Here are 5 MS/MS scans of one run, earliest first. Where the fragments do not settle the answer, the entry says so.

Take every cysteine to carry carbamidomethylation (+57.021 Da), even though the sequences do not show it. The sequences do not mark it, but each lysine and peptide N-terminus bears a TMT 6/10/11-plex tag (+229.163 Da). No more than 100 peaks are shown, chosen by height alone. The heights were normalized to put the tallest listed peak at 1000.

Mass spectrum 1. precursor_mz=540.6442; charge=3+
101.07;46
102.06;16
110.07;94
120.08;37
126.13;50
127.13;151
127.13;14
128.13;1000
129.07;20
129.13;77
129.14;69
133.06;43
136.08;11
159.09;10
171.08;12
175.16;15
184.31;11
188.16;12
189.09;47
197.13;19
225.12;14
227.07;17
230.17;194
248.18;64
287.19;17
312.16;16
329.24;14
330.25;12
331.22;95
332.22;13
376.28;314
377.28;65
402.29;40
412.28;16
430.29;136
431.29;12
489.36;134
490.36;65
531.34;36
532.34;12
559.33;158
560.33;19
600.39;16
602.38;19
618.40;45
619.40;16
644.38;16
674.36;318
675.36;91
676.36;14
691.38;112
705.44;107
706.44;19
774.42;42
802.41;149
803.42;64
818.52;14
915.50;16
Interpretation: TVEDQLSEIK (prob. 0.99)
Modified residues: only the fixed ones | Explained intensity: 85% | Residues the ladder does not order: none
Ion assignments:
101.07	immonium Q
102.06	immonium E
126.13	reporter ion
127.13	reporter ion
127.13	reporter ion
128.13	reporter ion
129.13	reporter ion
129.14	reporter ion
230.17	cleaved tag
331.22	b1
332.22	b1 isotope
376.28	y1
377.28	y1 isotope
402.29	a2
412.28	b2-H2O
430.29	b2
431.29	b2 isotope
489.36	y2
490.36	y2 isotope
531.34	a3
532.34	a3 isotope
559.33	b3
560.33	b3 isotope
600.39	y3-H2O
618.40	y3
619.40	y3 isotope
674.36	b4
675.36	b4 isotope
676.36	b4 2nd isotope
705.44	y4
706.44	y4 isotope
774.42	a5
802.41	b5
803.42	b5 isotope
818.52	y5
915.50	b6

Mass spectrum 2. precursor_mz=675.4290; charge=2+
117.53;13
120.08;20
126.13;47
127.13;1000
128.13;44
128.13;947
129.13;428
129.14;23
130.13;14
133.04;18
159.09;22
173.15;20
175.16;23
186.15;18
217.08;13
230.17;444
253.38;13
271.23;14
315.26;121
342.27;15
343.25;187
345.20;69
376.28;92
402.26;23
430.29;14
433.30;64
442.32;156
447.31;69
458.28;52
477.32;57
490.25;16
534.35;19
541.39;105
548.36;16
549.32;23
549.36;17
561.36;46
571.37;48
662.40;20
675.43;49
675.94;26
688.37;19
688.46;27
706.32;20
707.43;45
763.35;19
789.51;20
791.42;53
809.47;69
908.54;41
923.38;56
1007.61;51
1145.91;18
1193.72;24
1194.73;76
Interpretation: IVVFTQGK (prob. 0.99)
Modified residues: only the fixed ones | Explained intensity: 81% | Taxon: Danio rerio | Residues the ladder does not order: none
Ion assignments:
120.08	immonium F
126.13	reporter ion
127.13	reporter ion
128.13	reporter ion
128.13	reporter ion
129.13	reporter ion
129.14	reporter ion
130.13	reporter ion
230.17	cleaved tag
315.26	a1
343.25	b1
376.28	y1
433.30	y2
442.32	b2
541.39	b3
561.36	y3
662.40	y4
675.43	prec++
675.94	prec++ isotope
688.46	b4
789.51	b5
809.47	y5
908.54	y6
1007.61	y7

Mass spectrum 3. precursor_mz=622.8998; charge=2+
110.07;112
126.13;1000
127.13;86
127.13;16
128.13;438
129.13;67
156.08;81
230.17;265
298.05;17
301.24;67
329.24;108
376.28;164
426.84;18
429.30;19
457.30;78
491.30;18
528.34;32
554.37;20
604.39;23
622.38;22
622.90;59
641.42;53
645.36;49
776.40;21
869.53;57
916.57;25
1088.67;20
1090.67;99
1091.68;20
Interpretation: VQALLDK (prob. 0.99)
Modified residues: only the fixed ones | Explained intensity: 84% | Residues the ladder does not order: none
Ion assignments:
126.13	reporter ion
127.13	reporter ion
127.13	reporter ion
128.13	reporter ion
129.13	reporter ion
230.17	cleaved tag
301.24	a1
329.24	b1
376.28	y1
429.30	a2
457.30	b2
491.30	y2
528.34	b3
604.39	y3
622.90	prec++
641.42	b4
869.53	b6
916.57	y6

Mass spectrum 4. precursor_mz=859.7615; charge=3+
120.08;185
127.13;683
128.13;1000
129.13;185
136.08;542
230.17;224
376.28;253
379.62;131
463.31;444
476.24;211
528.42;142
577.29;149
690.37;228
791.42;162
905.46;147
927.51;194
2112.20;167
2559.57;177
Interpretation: MDTITNSQGAYQDAFEISK (prob. 0.90)
Modified residues: only the fixed ones | Explained intensity: 84% | Taxon: Danio rerio | Residues the ladder does not order: M1-D2, S7-I17
Ion assignments:
120.08	immonium F
127.13	reporter ion
128.13	reporter ion
129.13	reporter ion
136.08	immonium Y
230.17	cleaved tag
376.28	y1
463.31	y2
476.24	b2
577.29	b3
690.37	b4
791.42	b5
905.46	b6

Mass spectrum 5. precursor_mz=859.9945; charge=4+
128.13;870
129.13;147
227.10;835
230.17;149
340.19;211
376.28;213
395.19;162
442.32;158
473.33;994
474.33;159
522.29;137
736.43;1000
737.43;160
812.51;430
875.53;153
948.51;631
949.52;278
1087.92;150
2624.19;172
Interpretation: IVYMPDISAITLPEISLPEISLPEIPK (prob. 0.60)
Ion assignments:
128.13	reporter ion
129.13	reporter ion
227.10	internal-PE
230.17	cleaved tag
340.19	internal-LPE
376.28	y1
442.32	b2
473.33	y2
474.33	y2 isotope
736.43	b4
737.43	b4 isotope
812.51	y5
948.51	b6

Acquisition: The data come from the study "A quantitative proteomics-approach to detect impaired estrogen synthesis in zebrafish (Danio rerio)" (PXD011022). Species sampled: Danio rerio. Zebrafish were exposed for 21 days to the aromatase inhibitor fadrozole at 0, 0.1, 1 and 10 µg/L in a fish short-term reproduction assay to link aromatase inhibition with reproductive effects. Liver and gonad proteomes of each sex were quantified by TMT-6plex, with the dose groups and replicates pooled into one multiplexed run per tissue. The sample: material: liver; time: 21 days exposure. The protease here was trypsin. The experiment used Q Exactive as its mass spectrometer.